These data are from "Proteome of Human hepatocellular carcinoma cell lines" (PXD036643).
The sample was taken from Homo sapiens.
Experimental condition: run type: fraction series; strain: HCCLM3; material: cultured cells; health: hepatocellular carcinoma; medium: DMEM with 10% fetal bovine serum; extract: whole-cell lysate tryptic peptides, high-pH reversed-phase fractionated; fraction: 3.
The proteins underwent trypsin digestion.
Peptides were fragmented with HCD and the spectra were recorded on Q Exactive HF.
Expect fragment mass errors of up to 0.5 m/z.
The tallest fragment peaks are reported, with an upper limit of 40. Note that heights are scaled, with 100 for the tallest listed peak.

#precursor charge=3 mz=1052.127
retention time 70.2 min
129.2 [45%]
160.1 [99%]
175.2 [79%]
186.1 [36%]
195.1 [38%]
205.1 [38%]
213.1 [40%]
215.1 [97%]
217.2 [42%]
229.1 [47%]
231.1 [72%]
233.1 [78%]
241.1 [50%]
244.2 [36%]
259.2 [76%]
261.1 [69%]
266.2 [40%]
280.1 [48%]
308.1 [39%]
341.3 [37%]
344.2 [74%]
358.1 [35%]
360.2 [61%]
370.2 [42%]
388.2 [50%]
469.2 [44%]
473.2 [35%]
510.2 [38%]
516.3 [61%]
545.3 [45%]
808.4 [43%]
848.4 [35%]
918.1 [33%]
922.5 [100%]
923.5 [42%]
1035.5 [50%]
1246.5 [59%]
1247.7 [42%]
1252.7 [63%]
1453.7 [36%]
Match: MTEEEVEMLVAGHEDSN(+0.98)GC(+57.02)INYEELVR 35%
Matched peaks: 175.2 (y1), 205.1 (a2), 215.1 (b2-H2O), 233.1 (b2), 516.3 (y4), 808.4 (y6), 848.4 (b7), 922.5 (y7), 923.5 (y7 isotope), 1035.5 (y8), 1252.7 (y10)